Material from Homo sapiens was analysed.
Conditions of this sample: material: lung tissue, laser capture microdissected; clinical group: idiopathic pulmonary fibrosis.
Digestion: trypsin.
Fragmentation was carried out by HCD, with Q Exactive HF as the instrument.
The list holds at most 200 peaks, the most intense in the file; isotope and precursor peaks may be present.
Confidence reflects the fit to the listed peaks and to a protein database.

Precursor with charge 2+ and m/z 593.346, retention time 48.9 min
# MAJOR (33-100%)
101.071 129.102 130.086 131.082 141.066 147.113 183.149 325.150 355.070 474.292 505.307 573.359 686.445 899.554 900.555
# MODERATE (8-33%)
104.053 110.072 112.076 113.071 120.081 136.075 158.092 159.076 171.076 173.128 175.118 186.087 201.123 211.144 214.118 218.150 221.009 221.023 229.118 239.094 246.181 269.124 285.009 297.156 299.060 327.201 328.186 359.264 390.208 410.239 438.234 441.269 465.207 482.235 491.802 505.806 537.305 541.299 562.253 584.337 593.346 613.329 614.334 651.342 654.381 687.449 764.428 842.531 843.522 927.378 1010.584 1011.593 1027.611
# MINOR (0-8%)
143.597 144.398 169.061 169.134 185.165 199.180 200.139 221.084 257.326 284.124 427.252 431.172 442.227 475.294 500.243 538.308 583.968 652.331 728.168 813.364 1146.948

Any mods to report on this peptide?
Yes. Mods: formylation on K5.

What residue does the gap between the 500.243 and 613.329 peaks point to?
Observed 113.086, residue mass 113.084, matched to leucine or isoleucine (L/I).

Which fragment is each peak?
147.113 y1
246.181 y2
359.264 y3
474.292 y4
573.359 y5
686.445 y6
842.531 y7
899.554 y8
1027.611 y9
159.076 b2
500.243 b5
613.329 b6
129.102 y1-H2O
130.086 y1-NH3
1010.584 y9-NH3
505.307 y9-H2O(2+)
141.066 b2-H2O
269.124 b3-H2O
482.235 b5-H2O
131.082 a2
584.337 prec-H2O(2+)
593.346 prec(2+)
158.092 QG-CO internal
186.087 QG internal
201.123 DL-CO internal
214.118 GK(fo) internal
229.118 DL internal
327.201 GK(fo)I internal
328.186 IVD internal
427.252 VDLV internal
441.269 IVDL internal
101.071 imm Q
475.294 y4 13C
505.806 y9-H2O(2+) 13C
614.334 b6 13C
687.449 y6 13C
900.555 y8 13C
1011.593 y9-NH3 13C

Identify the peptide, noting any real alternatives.
1) GTQGK(fo)IVDLVK (probable, 90%)